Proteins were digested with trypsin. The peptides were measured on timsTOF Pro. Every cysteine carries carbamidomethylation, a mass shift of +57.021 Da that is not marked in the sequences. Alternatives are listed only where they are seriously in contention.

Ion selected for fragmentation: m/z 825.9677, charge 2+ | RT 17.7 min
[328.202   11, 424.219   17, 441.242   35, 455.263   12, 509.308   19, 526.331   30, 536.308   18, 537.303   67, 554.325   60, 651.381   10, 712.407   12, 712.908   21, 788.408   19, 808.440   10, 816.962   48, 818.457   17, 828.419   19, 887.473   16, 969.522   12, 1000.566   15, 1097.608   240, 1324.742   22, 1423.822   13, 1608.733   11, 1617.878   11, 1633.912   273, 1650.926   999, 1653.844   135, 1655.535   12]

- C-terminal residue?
  Lysine [K].

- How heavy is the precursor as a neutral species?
  That works out to 1649.921 Da: (m/z − 1.00728) × 2.

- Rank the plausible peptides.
  QVVNLPLVERPVCK (almost certain)

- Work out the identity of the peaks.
  - y6, 788.408
- y7, 887.473
- y8, 1000.566
- y9, 1097.608
- y11, 1324.742
- y12, 1423.822
- y12^2, 712.407
- b4, 441.242
- b5, 554.325
- b6, 651.381
- b4-NH3, 424.219
- b5-NH3, 537.303
- a5, 526.331
- p-H2O^2, 816.962
- p, 1650.926